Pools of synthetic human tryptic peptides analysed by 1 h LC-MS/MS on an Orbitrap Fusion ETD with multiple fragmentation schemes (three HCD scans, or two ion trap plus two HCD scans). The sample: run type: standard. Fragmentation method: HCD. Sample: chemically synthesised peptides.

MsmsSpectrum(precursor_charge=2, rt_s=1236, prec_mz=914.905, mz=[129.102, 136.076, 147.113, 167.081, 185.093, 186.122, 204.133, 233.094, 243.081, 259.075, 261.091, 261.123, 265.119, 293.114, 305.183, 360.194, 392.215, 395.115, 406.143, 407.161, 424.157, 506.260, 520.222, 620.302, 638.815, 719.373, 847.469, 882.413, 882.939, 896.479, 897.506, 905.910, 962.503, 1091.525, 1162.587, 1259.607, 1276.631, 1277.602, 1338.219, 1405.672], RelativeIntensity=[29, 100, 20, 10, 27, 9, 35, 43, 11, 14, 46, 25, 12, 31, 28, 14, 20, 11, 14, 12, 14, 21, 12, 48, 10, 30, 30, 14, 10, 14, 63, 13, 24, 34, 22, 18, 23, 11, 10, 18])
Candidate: EMYENAEDKVNNSTGK
Assignment confidence: confident
Also possible: -
PTMs: none
Elemental formula: C74H117N21O31S
Bond coverage: 14 of 15
Order taken from the database: E1-M2
Marked peaks: 129.102: y_1-H2O+, 136.076: imm. Y, 147.113: y_1+, 204.133: y_2+, 233.094: a_2+, 243.081: b_2-H2O+, 261.091: b_2+, 265.119: YE-CO internal, 293.114: YE internal, 305.183: y_3+, 392.215: y_4+, 406.143: b_3-H2O+, 407.161: YEN internal, 424.157: b_3+, 506.260: y_5+, 620.302: y_6+, 638.815: y_12++, 719.373: y_7+, 847.469: y_8+, 905.910: prec-H2O++, 962.503: y_9+, 1091.525: y_10+, 1162.587: y_11+, 1259.607: y_12-NH3+, 1276.631: y_12+, 1405.672: y_13+